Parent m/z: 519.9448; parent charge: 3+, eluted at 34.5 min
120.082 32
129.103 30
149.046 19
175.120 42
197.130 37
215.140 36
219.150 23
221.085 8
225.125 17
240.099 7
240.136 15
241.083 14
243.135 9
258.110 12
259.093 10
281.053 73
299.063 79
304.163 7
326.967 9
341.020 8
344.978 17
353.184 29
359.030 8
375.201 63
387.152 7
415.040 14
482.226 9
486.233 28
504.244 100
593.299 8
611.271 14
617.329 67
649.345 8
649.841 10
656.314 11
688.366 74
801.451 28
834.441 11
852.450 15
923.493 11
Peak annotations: 175.120 [y1] | 304.163 [y2] | 375.201 [y3] | 504.244 [y4] | 617.329 [y5] | 688.366 [y6] | 801.451 [y7] | 258.110 [b2] | 486.233 [y4-H2O] | 240.099 [b2-H2O] | 241.083 [b2-NH3] | 353.184 [b3-H2O] | 482.226 [b4-H2O] | 611.271 [b5-H2O] | 852.450 [b7-H2O] | 923.493 [b8-H2O] | 215.140 [internal EI-CO] | 225.125 [internal EI-H2O] | 243.135 [internal EI] | 259.093 [internal Q(deam)E]
Plausible peptides:
1. QEIQ(deam)EKLAIEAER: 95%
Mass error: +5.1 ppm; Intensity explained: 58%; Source protein: Coiled-coil domain-containing protein 50 (CCDC50, Q8IVM0); Location: 89-101; Species: Homo sapiens; Precursor neutral mass: 1556.813 Da; Stretches of unproven order: Q1-E2, I3-K6

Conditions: Material from Homo sapiens was analysed. Fragmentation method: HCD.